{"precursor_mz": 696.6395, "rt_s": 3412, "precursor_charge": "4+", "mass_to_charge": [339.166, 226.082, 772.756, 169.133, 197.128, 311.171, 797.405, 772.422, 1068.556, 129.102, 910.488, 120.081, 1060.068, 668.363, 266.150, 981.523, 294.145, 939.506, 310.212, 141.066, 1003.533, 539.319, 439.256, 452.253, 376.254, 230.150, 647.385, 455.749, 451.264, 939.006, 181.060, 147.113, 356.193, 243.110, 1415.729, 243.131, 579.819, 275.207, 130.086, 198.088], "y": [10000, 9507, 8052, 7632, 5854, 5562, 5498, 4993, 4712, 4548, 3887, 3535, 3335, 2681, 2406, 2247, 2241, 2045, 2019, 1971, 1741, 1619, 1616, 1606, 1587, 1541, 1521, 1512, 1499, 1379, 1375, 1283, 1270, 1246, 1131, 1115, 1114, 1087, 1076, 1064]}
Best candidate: no peptide assigned

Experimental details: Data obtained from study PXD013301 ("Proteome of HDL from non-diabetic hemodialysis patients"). The sample under study is from Homo sapiens. Sample conditions: material: HDL from plasma; clinical group: hemodialysis, non-diabetic. Protein digestion was performed with trypsin. Instrument of acquisition: Q Exactive.